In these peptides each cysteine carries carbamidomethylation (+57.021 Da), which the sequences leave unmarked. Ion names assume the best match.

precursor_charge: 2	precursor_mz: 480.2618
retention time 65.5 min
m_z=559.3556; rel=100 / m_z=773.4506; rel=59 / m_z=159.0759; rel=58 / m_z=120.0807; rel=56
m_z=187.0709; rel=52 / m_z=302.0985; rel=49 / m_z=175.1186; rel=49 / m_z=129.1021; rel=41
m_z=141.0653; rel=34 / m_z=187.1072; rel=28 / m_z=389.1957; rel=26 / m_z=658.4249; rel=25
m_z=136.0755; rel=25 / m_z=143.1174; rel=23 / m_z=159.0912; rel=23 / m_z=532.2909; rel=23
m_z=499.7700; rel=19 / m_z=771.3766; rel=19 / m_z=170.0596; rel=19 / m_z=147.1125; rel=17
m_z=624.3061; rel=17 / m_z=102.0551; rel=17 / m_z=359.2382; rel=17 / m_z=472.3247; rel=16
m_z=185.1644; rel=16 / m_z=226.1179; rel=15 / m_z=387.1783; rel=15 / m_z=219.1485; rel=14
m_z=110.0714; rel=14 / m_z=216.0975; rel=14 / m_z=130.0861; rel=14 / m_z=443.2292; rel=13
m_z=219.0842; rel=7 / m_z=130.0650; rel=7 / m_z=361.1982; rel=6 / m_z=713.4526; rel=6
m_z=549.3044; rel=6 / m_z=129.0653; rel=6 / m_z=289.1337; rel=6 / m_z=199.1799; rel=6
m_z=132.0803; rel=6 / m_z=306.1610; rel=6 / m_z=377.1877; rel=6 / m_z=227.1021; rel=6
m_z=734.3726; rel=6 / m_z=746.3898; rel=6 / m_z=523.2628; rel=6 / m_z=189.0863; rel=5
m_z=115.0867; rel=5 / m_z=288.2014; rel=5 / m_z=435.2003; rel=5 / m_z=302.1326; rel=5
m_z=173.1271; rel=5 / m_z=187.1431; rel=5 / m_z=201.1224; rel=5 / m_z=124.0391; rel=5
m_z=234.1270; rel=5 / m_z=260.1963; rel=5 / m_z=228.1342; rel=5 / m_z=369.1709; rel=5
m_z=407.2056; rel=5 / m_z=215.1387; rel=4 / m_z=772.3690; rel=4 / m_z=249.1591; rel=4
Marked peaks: y(1) = 175.1186; y(2) = 288.2014; y(3) = 359.2382; y(4) = 472.3247; y(5) = 559.3556; y(6) = 658.4249; y(7) = 773.4506; b(2) = 187.0709; b(3) = 302.0985; a(2) = 159.0759; SL-CO internal = 173.1271; VS internal = 187.1072; SL internal = 201.1224; DVS internal = 302.1326; immonium E = 102.0551
Interpretation: GEDVSLALR, probability 99%
Mods: none
Theoretical neutral mass: 958.5084 Da
Bond coverage: 7 of 8
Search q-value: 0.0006

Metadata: Enzyme used for proteolysis: trypsin. Data were collected with HCD fragmentation on Q Exactive HF.